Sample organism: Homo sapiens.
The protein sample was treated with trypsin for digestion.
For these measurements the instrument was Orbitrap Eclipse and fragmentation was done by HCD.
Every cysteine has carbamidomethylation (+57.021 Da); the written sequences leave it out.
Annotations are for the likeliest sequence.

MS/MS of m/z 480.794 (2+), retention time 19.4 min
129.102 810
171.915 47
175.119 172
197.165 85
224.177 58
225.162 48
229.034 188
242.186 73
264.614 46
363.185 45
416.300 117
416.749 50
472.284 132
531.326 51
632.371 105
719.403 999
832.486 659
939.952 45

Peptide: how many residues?
It contains 8 residues.

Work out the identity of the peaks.
y1 = 175.119 | b2-H2O = 224.177 | b2-NH3 = 225.162 | b2 = 242.186 | y3 = 416.300 | y7++ = 416.749 | prec-NH3++ = 472.284 | y4 = 531.326 | y5 = 632.371 | y6 = 719.403 | y7 = 832.486

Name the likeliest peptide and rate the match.
KLSTDLKR 99%